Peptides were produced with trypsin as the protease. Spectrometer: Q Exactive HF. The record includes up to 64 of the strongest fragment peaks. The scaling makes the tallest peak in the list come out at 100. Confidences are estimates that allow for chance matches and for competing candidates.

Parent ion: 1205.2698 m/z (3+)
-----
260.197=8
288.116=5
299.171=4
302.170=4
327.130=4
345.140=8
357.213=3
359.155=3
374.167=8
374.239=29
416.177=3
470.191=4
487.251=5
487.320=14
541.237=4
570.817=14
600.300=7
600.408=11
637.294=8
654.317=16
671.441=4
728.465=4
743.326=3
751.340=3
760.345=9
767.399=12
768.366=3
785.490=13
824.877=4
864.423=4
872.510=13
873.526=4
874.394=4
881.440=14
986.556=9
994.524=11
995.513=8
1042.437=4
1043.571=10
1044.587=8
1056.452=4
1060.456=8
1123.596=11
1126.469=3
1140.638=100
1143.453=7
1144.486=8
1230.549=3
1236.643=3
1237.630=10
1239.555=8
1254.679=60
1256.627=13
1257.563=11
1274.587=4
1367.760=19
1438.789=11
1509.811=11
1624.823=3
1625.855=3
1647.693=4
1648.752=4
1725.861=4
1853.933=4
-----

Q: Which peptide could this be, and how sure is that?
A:
1) TVTSQNENGETISTNAIQTDAAINPGNSGGALINIK 99%

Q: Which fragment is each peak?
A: 260.197 = y2, 288.116 = internal GET, 299.171 = internal NAI, 302.170 = b3, 327.130 = internal QTD-H2O, 345.140 = internal QTD, 357.213 = y3-NH3, 359.155 = internal TDAA, 374.167 = internal STNA, 374.239 = y3, 416.177 = internal QTDA, 487.320 = y4, 570.817 = y12^2+, 600.408 = y5, 671.441 = y6, 728.465 = y7, 743.326 = b7-NH3, 760.345 = b7, 785.490 = y8, 872.510 = y9, 874.394 = b8, 986.556 = y10, 1042.437 = b10-H2O, 1043.571 = y11, 1060.456 = b10, 1123.596 = y12-NH3, 1140.638 = y12, 1144.486 = b11-NH3, 1237.630 = y13-NH3, 1254.679 = y13, 1257.563 = b12-NH3, 1274.587 = b12, 1367.760 = y14, 1438.789 = y15, 1509.811 = y16